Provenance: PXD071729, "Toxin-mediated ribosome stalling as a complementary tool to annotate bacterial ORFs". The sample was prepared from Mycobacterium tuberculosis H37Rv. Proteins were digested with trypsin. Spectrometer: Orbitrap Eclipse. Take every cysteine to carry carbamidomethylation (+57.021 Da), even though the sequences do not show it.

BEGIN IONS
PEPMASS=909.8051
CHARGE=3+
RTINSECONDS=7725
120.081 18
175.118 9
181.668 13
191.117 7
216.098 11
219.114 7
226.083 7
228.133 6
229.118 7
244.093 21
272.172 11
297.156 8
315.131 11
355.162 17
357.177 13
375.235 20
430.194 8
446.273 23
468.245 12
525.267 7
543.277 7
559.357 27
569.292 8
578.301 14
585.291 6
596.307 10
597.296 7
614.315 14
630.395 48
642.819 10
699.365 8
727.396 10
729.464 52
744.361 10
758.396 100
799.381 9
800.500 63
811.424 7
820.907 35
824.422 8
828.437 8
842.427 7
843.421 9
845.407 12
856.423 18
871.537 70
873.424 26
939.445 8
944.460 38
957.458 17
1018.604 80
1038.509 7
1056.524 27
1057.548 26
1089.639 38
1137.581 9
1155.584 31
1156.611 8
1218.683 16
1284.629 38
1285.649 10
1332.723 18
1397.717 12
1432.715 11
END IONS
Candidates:
1. NTVDLAITPEQLFEVLADPQAW(kyn)PR, highly likely, 85%
Chemical formula: C123H191N31O39
Explained intensity: 32%
Cleavages seen: 15 of 23
Protein match: Uncharacterized protein Rv2574 (Rv2574, P9WL87)
Protein positions: 21-44
Peak annotations: y6 (758.396); y8 (944.460); y9 (1057.548); y7 (873.424); Imm-F (120.081); internal PEQ (355.162); b6 (614.315); internal PEQL (468.245); b2 (216.098); y2 (272.172); y12 (1432.715); b6-H2O (596.307); b7 (727.396); internal PEQLFE (744.361); y11 (1285.649); y1 (175.118); b3-H2O (297.156); b4 (430.194); b8 (828.437); y10 (1156.611); b5 (543.277); b5-H2O (525.267); b8-NH3 (811.424); b6-NH3 (597.296)